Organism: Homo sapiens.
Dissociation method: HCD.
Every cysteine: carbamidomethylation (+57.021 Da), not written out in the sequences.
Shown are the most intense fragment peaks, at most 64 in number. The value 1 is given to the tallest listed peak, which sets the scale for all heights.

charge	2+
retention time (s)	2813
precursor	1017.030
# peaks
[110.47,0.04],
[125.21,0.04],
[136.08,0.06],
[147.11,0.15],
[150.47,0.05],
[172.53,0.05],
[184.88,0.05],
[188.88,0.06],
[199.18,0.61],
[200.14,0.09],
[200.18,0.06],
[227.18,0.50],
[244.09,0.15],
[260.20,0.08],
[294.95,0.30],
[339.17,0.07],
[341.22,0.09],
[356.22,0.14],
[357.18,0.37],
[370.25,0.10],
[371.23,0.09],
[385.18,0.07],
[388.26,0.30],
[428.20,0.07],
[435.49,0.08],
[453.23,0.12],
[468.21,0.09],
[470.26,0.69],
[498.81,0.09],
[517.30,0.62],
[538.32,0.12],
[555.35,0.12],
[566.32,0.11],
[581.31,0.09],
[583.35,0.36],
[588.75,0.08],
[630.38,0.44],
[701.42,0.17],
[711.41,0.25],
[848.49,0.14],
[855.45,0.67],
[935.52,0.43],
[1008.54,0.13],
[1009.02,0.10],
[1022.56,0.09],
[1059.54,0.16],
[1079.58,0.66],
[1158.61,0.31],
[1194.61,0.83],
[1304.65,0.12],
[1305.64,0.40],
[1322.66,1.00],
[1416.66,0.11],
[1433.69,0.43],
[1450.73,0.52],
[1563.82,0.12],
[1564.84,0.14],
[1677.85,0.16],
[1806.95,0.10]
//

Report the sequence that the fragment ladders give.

The precursor at m/z 1017.030 with charge 2+ has a neutral mass of 2032.045 Da.

y ladder from the C-terminus, baseline water + proton = 19.018:
y1 147.11: +128.09 = K
y2 260.20: +113.09 = L/I
y3 388.26: +128.06 = Q
y4 517.30: +129.04 = E
y5 630.38: +113.08 = L/I
y6 701.42: +71.04 = A
y7 848.49: +147.07 = F
y8 935.52: +87.03 = S
y9 1022.56: +87.04 = S
y10 1079.58: +57.02 = G
y11 1194.61: +115.03 = D
y12 1322.66: +128.05 = Q
y13 1450.73: +128.07 = Q
y14 1563.82: +113.09 = L/I
y15 1677.85: +114.03 = N
What is left from the last y ion to MH+: 355.20 = residues left unassigned

b ladder, read from the N-terminal end, beginning with a proton (1.007):
b2 227.18: +226.17 = maybe L/I + L/I
b3 356.22: +129.04 = E
b4 470.26: +114.04 = N
b5 583.35: +113.09 = L/I
b6 711.41: +128.06 = Q

These steps get as far as [gap 226.17]ENLQQDGSSFALEQLK, leaving the gaps open. Read L as L or I.

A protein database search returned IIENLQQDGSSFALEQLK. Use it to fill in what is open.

II weighs 226.168, for the gap of 226.17.
Total: 2032.048 Da calculated, 2032.045 Da from the precursor.

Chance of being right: 99%
Fragment ions:
147.11: y1
199.18: a2
200.18: a2 iso1
227.18: b2
244.09: EN internal
260.20: y2
339.17: IEN-H2O internal
356.22: b3
357.18: IEN internal
370.25: y3-H2O
371.23: y3-NH3
388.26: y3
453.23: b4-NH3
470.26: b4
517.30: y4
555.35: a5
566.32: b5-NH3
583.35: b5
630.38: y5
701.42: y6
711.41: b6
848.49: y7
935.52: y8
1008.54: precursor-NH3^2+
1022.56: y9
1079.58: y10
1194.61: y11
1304.65: y12-H2O
1305.64: y12-NH3
1322.66: y12
1433.69: y13-NH3
1450.73: y13
1563.82: y14
1677.85: y15